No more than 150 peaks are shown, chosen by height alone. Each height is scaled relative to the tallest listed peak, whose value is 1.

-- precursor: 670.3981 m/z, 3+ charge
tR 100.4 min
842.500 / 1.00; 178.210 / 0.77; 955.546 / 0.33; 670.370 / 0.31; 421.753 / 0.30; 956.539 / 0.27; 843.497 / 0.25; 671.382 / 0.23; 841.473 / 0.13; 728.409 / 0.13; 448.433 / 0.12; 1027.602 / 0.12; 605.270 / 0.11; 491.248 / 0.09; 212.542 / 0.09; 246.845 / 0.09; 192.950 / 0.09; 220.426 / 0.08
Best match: K[GG]PFGAILNLVPLAESVVK
Reliability: tentative
Precursor neutral mass: 2008.172 Da
Assignments:
y8	842.500
y8^2+	421.753
b6	728.409
b8	955.546
y8 iso1	843.497

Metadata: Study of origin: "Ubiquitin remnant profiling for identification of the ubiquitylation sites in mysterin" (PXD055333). Species: Homo sapiens. Recorded for this sample: strain: HEK293T; material: cells; genotype: mysterin RING finger mutant (H4014N) overexpression; extract: K-ε-GG ubiquitin remnant peptide enrichment. The protease used was trypsin. Spectra from Orbitrap Fusion Lumos, fragmentation method HCD.